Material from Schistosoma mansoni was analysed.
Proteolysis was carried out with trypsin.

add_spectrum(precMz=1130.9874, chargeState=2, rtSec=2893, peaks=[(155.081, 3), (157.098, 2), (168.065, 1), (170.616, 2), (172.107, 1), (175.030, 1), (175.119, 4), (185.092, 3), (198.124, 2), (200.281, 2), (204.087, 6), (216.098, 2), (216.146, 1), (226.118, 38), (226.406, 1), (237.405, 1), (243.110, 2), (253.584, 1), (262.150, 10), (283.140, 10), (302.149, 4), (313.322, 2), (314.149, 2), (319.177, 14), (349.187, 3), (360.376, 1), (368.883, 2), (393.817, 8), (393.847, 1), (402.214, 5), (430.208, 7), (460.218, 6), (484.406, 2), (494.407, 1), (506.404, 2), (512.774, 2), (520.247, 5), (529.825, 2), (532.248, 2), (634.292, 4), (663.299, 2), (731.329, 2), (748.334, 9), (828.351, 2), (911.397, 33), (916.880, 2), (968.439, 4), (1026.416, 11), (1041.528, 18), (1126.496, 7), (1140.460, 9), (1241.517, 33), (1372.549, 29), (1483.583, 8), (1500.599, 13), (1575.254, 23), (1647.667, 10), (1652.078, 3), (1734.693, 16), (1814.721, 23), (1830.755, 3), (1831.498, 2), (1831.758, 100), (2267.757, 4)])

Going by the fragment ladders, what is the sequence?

The precursor sits at m/z 1130.9874 with charge 2+, so the neutral mass is 2259.960 Da.

y series | from C-terminus | start H2O + H+ (19.018):
y1 175.119: +156.101 = R
y2 262.150: +87.031 = S
y 520.247: +258.097 = perhaps E + E
y 634.292: +114.045 = N
y 748.334: +114.042 = N
y 911.397: +163.063 = Y
y 1026.416: +115.019 = D
y 1140.460: +114.044 = N
y 1241.517: +101.057 = T
y 1372.549: +131.032 = M
y 1500.599: +128.050 = Q
y 1647.667: +147.068 = F
y 1734.693: +87.026 = S
y 1831.758: +97.065 = P
Taking the last y ion from MH+ leaves 429.21 = an unassigned stretch

b ladder, starting at 1.007 for a proton, read from the N-terminus:
b 302.149: +301.142 = an unassigned stretch
b 430.208: +128.059 = Q

So far the sequence reads {301.142}QPSFQMTNDYNN{258.097}SR, with masses in place of the unread parts.

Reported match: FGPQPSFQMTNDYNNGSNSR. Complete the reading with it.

FGP weighs 301.143, for the gap of 301.142.
GSN weighs 258.096, for the gap of 258.097.
The whole peptide comes to 2259.960 Da, against 2259.960 measured.

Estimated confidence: confident, 99%
Matched peaks: 155.081 = internal GP, 157.098 = internal PS-CO, 175.119 = y1, 185.092 = internal PS, 198.124 = internal PQ-CO, 216.098 = internal TN, 226.118 = internal PQ, 262.150 = y2, 283.140 = internal GPQ, 302.149 = b3, 402.214 = a4, 430.208 = b4, 460.218 = internal QPSF, 520.247 = y5, 634.292 = y6, 748.334 = y7, 911.397 = y8, 1026.416 = y9, 1140.460 = y10, 1241.517 = y11, 1372.549 = y12, 1483.583 = y13-NH3, 1500.599 = y13, 1647.667 = y14, 1734.693 = y15, 1814.721 = y16-NH3, 1831.758 = y16